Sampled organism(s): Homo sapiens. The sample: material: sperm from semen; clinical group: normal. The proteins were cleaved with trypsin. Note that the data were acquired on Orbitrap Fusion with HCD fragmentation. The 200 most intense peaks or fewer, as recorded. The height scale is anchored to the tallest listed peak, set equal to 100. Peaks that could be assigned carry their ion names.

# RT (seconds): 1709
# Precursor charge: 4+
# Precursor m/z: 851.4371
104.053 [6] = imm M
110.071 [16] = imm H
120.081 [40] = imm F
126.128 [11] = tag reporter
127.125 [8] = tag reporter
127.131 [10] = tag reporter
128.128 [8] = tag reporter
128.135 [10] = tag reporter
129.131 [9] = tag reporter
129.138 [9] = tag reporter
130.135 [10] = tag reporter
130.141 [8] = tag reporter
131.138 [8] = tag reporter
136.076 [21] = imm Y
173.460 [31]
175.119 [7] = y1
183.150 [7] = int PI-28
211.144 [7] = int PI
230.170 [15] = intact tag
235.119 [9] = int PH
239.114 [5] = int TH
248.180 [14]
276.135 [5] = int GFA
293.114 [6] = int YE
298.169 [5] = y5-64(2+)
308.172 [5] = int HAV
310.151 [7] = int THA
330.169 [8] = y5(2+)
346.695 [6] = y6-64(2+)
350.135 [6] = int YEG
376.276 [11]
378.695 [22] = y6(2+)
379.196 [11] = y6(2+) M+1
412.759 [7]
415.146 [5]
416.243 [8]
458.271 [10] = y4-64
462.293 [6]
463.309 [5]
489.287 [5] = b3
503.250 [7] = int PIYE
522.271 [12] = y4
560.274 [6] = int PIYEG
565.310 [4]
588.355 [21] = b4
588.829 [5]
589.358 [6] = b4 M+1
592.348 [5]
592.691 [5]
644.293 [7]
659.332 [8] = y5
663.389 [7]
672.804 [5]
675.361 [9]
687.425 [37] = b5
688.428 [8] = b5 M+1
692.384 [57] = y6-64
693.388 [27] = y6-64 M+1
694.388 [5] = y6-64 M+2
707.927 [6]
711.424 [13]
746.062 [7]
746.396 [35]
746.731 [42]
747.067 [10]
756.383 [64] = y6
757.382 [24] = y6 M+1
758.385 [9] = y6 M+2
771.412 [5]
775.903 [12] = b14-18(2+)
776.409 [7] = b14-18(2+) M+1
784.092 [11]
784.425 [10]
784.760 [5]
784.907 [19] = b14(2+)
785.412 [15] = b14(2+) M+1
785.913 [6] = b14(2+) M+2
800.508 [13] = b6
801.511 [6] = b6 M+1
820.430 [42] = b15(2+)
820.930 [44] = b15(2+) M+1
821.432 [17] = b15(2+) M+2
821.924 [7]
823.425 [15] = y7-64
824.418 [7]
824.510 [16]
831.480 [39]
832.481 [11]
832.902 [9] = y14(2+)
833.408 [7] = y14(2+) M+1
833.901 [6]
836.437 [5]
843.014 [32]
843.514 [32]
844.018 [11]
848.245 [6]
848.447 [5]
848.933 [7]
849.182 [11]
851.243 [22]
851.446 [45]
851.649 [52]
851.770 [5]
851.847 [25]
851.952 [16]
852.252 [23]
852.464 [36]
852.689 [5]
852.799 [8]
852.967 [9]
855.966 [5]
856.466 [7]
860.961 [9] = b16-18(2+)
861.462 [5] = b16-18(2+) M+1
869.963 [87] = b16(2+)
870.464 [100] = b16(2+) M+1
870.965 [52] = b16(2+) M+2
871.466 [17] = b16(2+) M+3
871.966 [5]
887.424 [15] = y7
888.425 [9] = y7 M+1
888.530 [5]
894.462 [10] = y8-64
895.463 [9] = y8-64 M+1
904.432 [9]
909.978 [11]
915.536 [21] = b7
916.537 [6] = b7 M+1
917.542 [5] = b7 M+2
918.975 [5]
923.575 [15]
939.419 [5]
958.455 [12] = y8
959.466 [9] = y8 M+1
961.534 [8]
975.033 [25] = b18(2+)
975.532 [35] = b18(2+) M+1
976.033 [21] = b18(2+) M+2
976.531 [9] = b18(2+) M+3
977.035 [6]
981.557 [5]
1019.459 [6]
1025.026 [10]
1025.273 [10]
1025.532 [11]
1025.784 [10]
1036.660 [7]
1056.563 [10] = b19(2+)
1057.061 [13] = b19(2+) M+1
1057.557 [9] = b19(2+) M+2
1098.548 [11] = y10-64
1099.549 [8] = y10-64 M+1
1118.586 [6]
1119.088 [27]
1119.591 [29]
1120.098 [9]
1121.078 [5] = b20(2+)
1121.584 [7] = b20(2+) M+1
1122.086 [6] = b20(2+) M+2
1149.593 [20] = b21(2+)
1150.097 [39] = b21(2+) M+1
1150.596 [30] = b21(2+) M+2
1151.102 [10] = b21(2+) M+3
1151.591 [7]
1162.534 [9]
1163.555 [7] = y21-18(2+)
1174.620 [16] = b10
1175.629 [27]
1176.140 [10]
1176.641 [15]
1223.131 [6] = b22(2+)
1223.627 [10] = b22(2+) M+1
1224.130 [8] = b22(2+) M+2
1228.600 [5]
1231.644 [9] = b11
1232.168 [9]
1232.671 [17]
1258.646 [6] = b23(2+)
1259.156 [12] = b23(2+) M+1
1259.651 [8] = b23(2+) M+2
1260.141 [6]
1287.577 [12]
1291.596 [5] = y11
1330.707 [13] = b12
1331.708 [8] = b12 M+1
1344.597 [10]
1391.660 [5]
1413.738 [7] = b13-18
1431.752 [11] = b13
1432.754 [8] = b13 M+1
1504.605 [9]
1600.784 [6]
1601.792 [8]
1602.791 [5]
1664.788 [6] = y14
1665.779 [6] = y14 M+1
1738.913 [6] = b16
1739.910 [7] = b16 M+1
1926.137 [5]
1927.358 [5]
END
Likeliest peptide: (tmt)-TTGVVLDSGDGVTHAVPIYEGFAMPHSIM(ox)R
Est. probability: 90%
Competing matches: none found
Calculated mass: 3401.6951 Da
Mass error: +7.1 ppm
Backbone bonds with an ion: 22 of 29
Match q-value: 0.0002
Observed mass: 3401.719 Da
Stretches of unproven order: T1-G3, S8-D10, P17-I18, S27-M29